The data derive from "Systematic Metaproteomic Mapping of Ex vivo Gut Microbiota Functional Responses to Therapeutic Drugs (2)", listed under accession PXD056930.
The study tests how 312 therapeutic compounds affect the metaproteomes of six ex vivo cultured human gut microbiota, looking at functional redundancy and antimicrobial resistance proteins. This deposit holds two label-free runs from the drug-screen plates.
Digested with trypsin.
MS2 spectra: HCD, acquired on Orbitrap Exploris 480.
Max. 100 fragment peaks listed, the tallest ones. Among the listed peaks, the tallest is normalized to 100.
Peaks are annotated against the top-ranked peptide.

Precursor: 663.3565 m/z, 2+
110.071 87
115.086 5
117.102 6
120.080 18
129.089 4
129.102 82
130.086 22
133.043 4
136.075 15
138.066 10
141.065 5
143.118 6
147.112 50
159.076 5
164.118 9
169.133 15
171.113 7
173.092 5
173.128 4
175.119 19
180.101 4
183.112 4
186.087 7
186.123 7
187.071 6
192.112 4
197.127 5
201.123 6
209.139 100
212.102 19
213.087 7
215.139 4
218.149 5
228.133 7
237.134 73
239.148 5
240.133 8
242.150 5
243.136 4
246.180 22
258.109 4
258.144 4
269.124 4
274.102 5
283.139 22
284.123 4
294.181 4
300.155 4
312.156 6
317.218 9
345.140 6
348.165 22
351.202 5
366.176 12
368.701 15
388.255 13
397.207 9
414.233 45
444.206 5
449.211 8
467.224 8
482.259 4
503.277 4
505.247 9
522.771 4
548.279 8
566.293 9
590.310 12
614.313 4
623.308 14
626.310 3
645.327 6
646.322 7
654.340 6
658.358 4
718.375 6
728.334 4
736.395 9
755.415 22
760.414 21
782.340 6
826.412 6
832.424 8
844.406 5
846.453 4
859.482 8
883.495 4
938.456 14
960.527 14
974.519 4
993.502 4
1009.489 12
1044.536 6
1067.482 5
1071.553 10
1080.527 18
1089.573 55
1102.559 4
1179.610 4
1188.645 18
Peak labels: 147.11 = y(1) +K | 246.18 = y(2) +V | 317.22 = y(3) +A | 388.26 = y(4) +A | 503.28 = y(5) +D | 590.31 = y(6) +S | 760.41 = y(8) +GI | 859.48 = y(9) +V | 960.53 = y(10) +T | 1089.57 = y(11) +E | 1188.65 = y(12) +V | 237.13 = b(2) +HV | 366.18 = b(3) +E | 467.22 = b(4) +T | 566.29 = b(5) +V | 623.31 = b(6) +G | 312.16 = b(6)++ | 736.40 = b(7) +I | 368.70 = b(7)++ | 938.46 = b(9) +SD | 1009.49 = b(10) +A | 505.25 = b(10)++ | 1080.53 = b(11) +A | 1179.61 = b(12) +V | 129.10 = y(1)-H2O | 130.09 = y(1)-NH3 | 1071.55 = y(11)-H2O | 348.17 = b(3)-H2O | 449.21 = b(4)-H2O | 548.28 = b(5)-H2O | 718.38 = b(7)-H2O | 209.14 = a(2) | 654.34 = precursor-H2O++ | 143.12 = int GI-CO | 159.08 = int DA-CO | 171.11 = int GI | 173.13 = int TV-CO | 183.11 = int TV-H2O | 187.07 = int DA | 201.12 = int TV | 240.13 = int TVG-H2O | 242.15 = int AAV | 258.11 = int DAA | 258.14 = int TVG | 274.10 = int SDA | 345.14 = int SDAA | 110.07 = immonium H
Candidates, best first:
1. HVETVGISDAAVK, secure, 99%
Chemical formula: C57H96N16O20
Calculated monoisotopic mass: 1324.6987 Da
Matched intensity: 68%
Neutral mass: 1324.698 Da